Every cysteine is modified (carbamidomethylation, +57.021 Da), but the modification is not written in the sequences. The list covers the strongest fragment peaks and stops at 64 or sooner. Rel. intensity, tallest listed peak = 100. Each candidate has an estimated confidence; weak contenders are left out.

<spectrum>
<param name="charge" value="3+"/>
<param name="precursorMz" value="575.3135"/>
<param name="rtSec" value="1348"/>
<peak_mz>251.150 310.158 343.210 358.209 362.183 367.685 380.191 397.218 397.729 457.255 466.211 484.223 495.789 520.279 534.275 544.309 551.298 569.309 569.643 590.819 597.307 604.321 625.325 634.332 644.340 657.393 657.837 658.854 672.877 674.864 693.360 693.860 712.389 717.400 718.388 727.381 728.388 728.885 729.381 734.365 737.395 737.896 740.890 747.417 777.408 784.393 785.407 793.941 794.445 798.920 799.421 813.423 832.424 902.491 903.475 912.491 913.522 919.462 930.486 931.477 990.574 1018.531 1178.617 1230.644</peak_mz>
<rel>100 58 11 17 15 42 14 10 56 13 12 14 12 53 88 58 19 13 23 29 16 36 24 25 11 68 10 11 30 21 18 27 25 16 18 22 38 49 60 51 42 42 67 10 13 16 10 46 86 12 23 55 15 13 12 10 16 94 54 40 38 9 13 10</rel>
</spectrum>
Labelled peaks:
- y3 +NPK, 358.209
- y5 +SV, 544.309
- y6 +I, 657.393
- y7 +H, 794.445
- y7(2+), 397.729
- y9 +PV, 990.574
- y9(2+), 495.789
- y10(2+) +K[Biotin], 672.877
- y11(2+) +E, 737.395
- y12(2+) +L, 793.941
- b2 +HL, 251.150
- b3 +E, 380.191
- b4 +K[Biotin], 734.365
- b4(2+), 367.685
- b6 +PV, 930.486
- b7(2+) +H, 534.275
- b8(2+) +I, 590.819
- b9(2+) +S, 634.332
- b11(2+) +VN, 740.890
- y11-H2O(2+), 728.388
- y11-NH3(2+), 728.885
- b3-H2O, 362.183
- b9-H2O(2+), 625.325
- b10-H2O(2+), 674.864
- a6, 902.491
- precursor-H2O(3+), 569.309
- precursor-NH3(3+), 569.643
- internal EK[Biotin]-H2O, 466.211
- internal EK[Biotin], 484.223
- internal K[Biotin]PV, 551.298
- internal LEK[Biotin], 597.307
- y11-NH3(2+) isotope, 729.381
- y11(2+) isotope, 737.896
Suggested sequence: HLEK[Biotin]PVHISVNPK
Confidence: 0.90
Calculated mass: 1722.9239 Da
Precursor error: -3.1 ppm
Explained intensity: 65%
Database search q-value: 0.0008
Neutral mass: 1722.919 Da
Stretches of unproven order: P5-V6, P12-K13

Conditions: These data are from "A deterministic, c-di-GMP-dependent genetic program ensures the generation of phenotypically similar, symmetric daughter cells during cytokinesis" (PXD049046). This one is from Myxococcus xanthus. Conditions of this sample: material: cells; treatment: biotin 100 µM and cephalexin 35 µg/ml; time: 4 h; medium: 1% CTT liquid medium; extract: streptavidin enrichment of biotinylated proteins, on-bead tryptic digest. For digestion, trypsin was used. Instrument and fragmentation method: Orbitrap Exploris 480, HCD.